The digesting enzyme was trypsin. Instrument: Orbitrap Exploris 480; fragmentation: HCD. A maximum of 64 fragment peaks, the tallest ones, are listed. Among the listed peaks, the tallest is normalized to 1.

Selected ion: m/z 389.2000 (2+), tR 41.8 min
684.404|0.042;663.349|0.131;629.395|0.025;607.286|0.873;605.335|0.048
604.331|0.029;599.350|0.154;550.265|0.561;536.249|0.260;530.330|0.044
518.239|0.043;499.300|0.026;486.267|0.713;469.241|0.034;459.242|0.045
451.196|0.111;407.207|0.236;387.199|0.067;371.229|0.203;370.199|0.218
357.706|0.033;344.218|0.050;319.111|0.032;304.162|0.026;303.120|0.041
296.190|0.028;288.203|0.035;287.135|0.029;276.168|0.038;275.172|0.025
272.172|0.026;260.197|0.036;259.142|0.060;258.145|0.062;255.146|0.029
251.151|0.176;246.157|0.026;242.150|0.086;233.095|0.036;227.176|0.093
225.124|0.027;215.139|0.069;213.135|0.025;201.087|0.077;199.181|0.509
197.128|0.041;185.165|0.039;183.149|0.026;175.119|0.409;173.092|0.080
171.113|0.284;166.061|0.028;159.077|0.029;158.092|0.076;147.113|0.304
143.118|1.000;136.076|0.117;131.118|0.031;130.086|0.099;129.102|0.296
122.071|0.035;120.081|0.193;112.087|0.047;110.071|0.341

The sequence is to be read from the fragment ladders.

The precursor appears at m/z 389.2000 with charge 2+; its neutral mass is 776.385 Da.

y ions read from the C-terminal end; the starting point is water plus a proton (19.018):
y1 175.119: +156.101 = R
y2 276.168: +101.049 = T
y3 407.207: +131.039 = M
y4 536.249: +129.042 = E
y5 607.286: +71.037 = A
Difference between MH+ and the last y ion: 170.11 = a gap that fits A + V, or G + L/I (order open)

From a start of one proton (1.007), the b ions read from the N-terminal end:
b2 171.113: +170.106 = a gap that fits A + V, or G + L/I (order open)
b3 242.150: +71.037 = A

These singly charged ions give only part of the sequence: [gap 170.106]AEMTR.

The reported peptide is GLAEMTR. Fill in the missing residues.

The gap of 170.106 is GL, calculated 170.106.
The peptide's calculated mass is 776.385 Da.

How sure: 95%
Peak assignments: 112.087 is Imm-R-NH3, 143.118 is a2, 158.092 is y1-NH3, 171.113 is b2, 175.119 is y1, 242.150 is b3, 259.142 is y2-NH3, 276.168 is y2, 407.207 is y3, 518.239 is y4-H2O, 536.249 is y4, 607.286 is y5